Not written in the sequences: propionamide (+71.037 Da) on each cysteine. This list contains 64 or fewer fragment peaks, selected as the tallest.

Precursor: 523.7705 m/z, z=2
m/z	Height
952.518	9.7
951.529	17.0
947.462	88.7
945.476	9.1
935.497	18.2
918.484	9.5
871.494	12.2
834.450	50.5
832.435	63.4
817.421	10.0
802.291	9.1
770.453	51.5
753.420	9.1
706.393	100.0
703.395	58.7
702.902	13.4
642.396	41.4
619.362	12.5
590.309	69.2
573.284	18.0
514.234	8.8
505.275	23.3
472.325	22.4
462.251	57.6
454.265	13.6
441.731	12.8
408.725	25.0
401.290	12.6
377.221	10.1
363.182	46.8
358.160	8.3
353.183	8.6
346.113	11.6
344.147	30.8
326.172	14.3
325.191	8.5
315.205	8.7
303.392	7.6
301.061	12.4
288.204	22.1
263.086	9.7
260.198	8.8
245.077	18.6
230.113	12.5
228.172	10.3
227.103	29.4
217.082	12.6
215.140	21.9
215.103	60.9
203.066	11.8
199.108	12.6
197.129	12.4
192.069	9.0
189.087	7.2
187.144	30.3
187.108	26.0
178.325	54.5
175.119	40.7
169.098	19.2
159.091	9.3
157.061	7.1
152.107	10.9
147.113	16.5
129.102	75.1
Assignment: VDELQVGMR
How sure: very high, 99%
Competing matches: none
Mods: none
Chemical formula: C43H75N13O15S
Intensity explained: 36%
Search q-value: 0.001
Specificity: one end was not made by the enzyme
Order not fixed by the main ion series: G7-M8
Peak assignments: 175.12 is y1, 187.11 is a2, 215.10 is b2, 344.15 is b3, 358.16 is DEL internal, 363.18 is y3, 462.25 is y4, 573.28 is y5-NH3, 590.31 is y5, 703.40 is y6, 832.44 is y7, 947.46 is y8

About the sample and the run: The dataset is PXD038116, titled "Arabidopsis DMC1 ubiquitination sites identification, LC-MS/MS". In vitro ubiquitinated recombinant DMC1 reduced with DTT, alkylated with acrylamide, FASP trypsin digestion; nanoLC (EASY-nLC 1200, C18) on Orbitrap Fusion Lumos, data-dependent HCD MS/MS. Sample details: organism: Arabidopsis thaliana; material: recombinant DMC1 protein purified from Escherichia coli; treatment: in vitro ubiquitination assay. The enzyme used for digestion was trypsin. These spectra were measured on Orbitrap Fusion Lumos.